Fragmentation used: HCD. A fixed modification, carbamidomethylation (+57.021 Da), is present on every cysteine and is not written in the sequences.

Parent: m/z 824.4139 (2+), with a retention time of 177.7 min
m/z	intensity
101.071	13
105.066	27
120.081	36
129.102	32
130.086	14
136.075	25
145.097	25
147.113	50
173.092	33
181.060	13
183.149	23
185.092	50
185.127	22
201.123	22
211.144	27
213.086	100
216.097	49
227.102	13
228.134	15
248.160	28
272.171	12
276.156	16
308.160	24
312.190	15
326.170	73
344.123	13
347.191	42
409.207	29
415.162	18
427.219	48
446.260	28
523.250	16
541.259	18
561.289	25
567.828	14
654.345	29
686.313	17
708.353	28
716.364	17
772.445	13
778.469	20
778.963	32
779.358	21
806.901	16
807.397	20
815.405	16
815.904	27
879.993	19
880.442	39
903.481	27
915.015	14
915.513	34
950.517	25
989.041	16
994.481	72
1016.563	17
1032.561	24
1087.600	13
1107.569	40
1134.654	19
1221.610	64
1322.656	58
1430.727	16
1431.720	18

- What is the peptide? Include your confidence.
  DPLTNLNTAFDVAEK
Assignment confidence: 99%

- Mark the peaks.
  120.08 is imm(F), 129.10 is y1-18, 130.09 is y1-17, 145.10 is TA-28 internal, 147.11 is y1, 173.09 is TA internal, 183.15 is PL-28 internal, 185.09 is a2, 211.14 is PL internal, 213.09 is b2, 216.10 is TN internal, 228.13 is NL internal, 276.16 is y2, 308.16 is b3-18, 312.19 is PLT internal, 326.17 is b3, 347.19 is y3, 409.21 is b4-18, 427.22 is b4, 446.26 is y4, 523.25 is b5-18, 541.26 is b5, 561.29 is y5, 654.35 is b6, 708.35 is y6, 815.41 is p-18(2+), 815.90 is p-17(2+), 880.44 is y8, 994.48 is y9, 1107.57 is y10, 1221.61 is y11, 1322.66 is y12

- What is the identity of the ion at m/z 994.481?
  The m/z 994.481 peak is y9, meaning the last 9 residues (NTAFDVAEK), charge 1+.

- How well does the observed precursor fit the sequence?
  With a calculated m/z of 824.4149, the error comes to -1.2 ppm.